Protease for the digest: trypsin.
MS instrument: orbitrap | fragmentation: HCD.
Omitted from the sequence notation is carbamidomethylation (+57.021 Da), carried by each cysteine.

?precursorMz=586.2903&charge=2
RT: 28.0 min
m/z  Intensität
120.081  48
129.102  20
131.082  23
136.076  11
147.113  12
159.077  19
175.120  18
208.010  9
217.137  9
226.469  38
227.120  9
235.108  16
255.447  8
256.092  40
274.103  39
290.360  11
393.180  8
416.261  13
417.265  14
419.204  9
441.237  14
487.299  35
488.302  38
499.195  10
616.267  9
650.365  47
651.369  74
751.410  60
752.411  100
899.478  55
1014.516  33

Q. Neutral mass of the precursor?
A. In daltons, 1170.566, from (m/z − 1.00728) × 2.

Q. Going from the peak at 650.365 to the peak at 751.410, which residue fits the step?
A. The two peaks differ by 101.045; this matches threonine (T), residue mass 101.048.

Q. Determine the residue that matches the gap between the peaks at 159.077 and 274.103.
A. The gap comes to 115.026. The residue that fits is aspartate (D), residue mass 115.027.

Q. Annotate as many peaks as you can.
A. 120.081 F immonium, 131.082 a2, 136.076 Y immonium, 159.077 b2, 175.120 y1, 235.108 internal-YA, 256.092 b3-18, 274.103 b3, 416.261 y3, 487.299 y4, 650.365 y5, 751.410 y6

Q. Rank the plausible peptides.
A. ASDFTYAIQR (near certain, 99%)

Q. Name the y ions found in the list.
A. y1, y3, y4, y5 and y6.

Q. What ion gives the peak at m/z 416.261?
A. m/z 416.261 = y3; the last 3 residues (IQR), charge 1+.